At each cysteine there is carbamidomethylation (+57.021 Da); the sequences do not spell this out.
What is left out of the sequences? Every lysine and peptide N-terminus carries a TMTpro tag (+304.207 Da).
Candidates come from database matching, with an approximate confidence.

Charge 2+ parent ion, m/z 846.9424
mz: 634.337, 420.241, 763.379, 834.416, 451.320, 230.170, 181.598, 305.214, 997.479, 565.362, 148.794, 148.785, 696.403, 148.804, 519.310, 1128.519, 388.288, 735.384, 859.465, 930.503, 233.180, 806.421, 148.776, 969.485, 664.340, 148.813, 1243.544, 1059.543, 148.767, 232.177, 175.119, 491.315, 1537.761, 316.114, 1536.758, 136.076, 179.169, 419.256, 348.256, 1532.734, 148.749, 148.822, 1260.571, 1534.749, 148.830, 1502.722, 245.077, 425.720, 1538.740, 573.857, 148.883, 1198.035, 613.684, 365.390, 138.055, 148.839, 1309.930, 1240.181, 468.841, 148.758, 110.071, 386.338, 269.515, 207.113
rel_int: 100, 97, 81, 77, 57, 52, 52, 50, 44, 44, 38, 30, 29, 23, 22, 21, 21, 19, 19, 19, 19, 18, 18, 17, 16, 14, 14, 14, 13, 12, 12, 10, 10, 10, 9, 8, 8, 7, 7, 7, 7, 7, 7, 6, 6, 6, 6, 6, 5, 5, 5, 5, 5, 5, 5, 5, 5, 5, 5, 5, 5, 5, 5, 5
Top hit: DVDEAYMNK [very high, 99%]
Matched intensity: 60%
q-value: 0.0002
Source protein: Keratin, type II cytoskeletal 8 (Krt8, P11679)
Taxon: Mus musculus
Measured neutral mass: 1691.870 Da
Stretches of unproven order: none
Fragment assignments:
ion	m/z
Y immonium	136.076
internal DE	245.077
tag ion	305.214
internal DEA	316.114
b1	420.241
y1	451.320
a2	491.315
b2	519.310
y2	565.362
b3	634.337
y3	696.403
a4	735.384
b4	763.379
a5	806.421
b5	834.416
y4	859.465
y5	930.503
a6	969.485
b6	997.479
y6	1059.543
b7	1128.519

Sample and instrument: This one is from Mus musculus. Mouse liver proteins digested with trypsin, peptides labelled with TMTpro 16-plex, pooled 1:1 across channels, C18 SPE; Orbitrap Eclipse LC-MS with hrMS2, SPS-MS3 or RTS-MS3 acquisition, with or without FAIMS. The sample: material: liver; mixed channels: liver from 8 mouse strains (129S1/SvImJ, A/J, C57BL/6J, CAST/EiJ, NOD/ShiLtJ, NZO/HlLtJ, PWK/PhJ, WSB/EiJ). Cleavage enzyme: trypsin. Instrument and fragmentation method: Orbitrap Eclipse, HCD.